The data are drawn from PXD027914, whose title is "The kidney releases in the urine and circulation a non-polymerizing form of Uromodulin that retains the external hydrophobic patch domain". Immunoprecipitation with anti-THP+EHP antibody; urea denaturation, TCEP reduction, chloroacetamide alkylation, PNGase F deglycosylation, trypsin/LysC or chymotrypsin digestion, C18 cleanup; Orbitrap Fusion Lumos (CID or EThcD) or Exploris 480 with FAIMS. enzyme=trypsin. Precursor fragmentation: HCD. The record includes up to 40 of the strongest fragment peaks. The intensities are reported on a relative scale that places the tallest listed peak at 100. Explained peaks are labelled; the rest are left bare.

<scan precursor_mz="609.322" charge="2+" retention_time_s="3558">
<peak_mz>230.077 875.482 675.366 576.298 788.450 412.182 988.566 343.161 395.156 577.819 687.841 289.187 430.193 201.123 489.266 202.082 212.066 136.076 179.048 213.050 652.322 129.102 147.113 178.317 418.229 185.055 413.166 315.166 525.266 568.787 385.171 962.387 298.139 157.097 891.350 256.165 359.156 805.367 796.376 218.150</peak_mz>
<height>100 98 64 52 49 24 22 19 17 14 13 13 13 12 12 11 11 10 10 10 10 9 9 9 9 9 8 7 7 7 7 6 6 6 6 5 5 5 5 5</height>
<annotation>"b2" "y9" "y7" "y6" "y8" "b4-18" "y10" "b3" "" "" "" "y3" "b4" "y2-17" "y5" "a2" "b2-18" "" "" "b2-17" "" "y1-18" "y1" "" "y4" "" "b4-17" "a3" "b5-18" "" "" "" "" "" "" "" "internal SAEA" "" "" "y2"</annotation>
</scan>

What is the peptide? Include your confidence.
{"DNLSLVSAEAAK": "very high"}

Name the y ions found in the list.
y1, y2, y3, y4, y5, y6, y7, y8, y9 and y10.

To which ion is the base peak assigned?
m/z 230.077: b2, the first 2 residues (DN), charge 1+.